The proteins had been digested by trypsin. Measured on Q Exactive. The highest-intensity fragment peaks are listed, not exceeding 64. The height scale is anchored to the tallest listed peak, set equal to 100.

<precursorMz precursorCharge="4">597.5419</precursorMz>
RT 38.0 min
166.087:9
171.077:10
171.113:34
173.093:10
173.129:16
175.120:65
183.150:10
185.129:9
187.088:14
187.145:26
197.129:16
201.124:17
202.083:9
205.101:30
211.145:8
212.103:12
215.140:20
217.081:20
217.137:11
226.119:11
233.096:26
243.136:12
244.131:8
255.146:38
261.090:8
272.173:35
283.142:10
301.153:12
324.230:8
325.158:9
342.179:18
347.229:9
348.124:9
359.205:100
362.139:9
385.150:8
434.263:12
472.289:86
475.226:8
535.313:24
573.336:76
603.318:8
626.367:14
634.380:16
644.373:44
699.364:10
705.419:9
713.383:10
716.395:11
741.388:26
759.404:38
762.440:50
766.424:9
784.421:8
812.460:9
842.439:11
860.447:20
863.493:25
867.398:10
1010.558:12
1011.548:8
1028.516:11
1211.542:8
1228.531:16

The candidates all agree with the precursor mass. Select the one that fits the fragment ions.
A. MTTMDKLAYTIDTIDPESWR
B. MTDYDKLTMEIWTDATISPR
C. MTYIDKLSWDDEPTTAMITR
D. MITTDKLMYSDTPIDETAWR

MTDYDKLTMEIWTDATISPR, listed as B. Ion types: b and y; matched: 3 for A, 12 for B, 2 for C and 1 for D.

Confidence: probable
Fragment assignments: {"y3": 359.205, "y4": 472.289, "y5": 573.336, "y1": 175.120, "y6": 644.373, "y7": 759.404, "y2-NH3": 255.146, "y2": 272.173, "a2": 205.101, "b2": 233.096, "y7-H2O": 741.388, "internal LT-CO": 187.145, "y8": 860.447, "internal LT": 215.140, "internal TD": 217.081, "y3-NH3": 342.179, "internal IS": 201.124, "internal IS-CO": 173.129, "b10": 1228.531, "internal LT-H2O": 197.129, "y6-H2O": 626.367, "internal EI": 243.136, "y8-H2O": 842.439, "y9-H2O": 1028.516, "b7": 867.398, "internal AT": 173.093, "internal TME": 362.139, "b3": 348.124, "internal ME": 261.090, "internal LTME": 475.226, "internal DK": 244.131}